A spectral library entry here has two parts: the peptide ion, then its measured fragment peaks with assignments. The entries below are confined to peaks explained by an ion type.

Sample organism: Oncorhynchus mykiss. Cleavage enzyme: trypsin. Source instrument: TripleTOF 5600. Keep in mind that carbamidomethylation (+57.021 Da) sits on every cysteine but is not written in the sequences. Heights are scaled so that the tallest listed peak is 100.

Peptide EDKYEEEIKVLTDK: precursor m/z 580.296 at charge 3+
[
1) 575.3334 100 <y5>
2) 703.4445 87 <y6>
3) 476.2735 66 <y4>
4) 363.1843 50 <y3>
5) 905.3666 37 <b7-H2O>
6) 923.3692 31 <b7>
7) 647.2797 31 <b5-H2O>
8) 1018.4471 31 <b8-H2O>
9) 408.7571 25 <y7^2>
10) 787.8839 25 <b13-H2O^2>
11) 518.2277 25 <b4-H2O>
12) 602.3269 25 <y10^2>
13) 648.2485 19 <b5-NH3>
14) 227.0667 18 <b2-H2O>
15) 1074.6199 12 <y9>
]
How sure: firm

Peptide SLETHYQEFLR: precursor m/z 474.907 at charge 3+
[
1) 1222.5873 100 <y9>
2) 855.4391 79 <y6>
3) 1204.5743 55 <y9-H2O>
4) 692.3716 50 <y5>
5) 992.4959 42 <y7>
6) 201.1257 32 <b2>
7) 564.3173 23 <y4>
8) 547.2895 18 <y4-NH3>
9) 435.2720 17 <y3>
10) 1335.6486 12 <y10>
11) 568.2721 9 <b5>
12) 231.0970 7 <int(ET)>
13) 203.1043 7 <int(ET-CO)>
14) 301.1294 5 <int(HY)>
15) 859.4045 4 <b7>
]
How sure: firm